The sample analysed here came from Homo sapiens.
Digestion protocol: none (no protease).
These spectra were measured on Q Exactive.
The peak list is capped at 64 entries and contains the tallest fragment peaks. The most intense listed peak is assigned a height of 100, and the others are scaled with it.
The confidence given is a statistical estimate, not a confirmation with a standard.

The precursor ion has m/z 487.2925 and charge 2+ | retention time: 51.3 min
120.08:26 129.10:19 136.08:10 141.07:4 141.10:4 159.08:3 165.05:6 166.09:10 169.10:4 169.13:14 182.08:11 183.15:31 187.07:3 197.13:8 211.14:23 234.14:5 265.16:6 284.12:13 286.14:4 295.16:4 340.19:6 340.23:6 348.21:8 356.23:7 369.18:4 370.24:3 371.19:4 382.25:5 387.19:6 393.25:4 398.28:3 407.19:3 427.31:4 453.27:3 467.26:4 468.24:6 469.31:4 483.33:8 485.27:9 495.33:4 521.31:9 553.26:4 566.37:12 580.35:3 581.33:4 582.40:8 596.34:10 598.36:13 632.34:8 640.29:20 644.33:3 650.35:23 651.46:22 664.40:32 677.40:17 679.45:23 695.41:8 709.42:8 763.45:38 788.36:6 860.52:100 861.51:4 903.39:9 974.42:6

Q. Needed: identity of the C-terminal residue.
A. That is phenylalanine (F).

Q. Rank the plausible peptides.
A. LPLEGAKVF
ID confidence: 0.99

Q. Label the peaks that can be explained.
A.
* 166.09 = y1+
* 183.15 = a2+
* 211.14 = b2+
* 265.16 = y2+
* 340.19 = PLE internal
* 356.23 = GAKV internal
* 371.19 = LEGA internal
* 393.25 = y3+
* 453.27 = b4+
* 468.24 = PLEGA internal
* 521.31 = y5+
* 581.33 = b6+
* 596.34 = PLEGAK internal
* 632.34 = y6-H2O+
* 650.35 = y6+
* 709.42 = b7+

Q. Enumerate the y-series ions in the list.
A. y1, y2, y3, y5 and y6.

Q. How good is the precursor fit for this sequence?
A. Theoretical m/z 487.2895; mass error +6.2 ppm.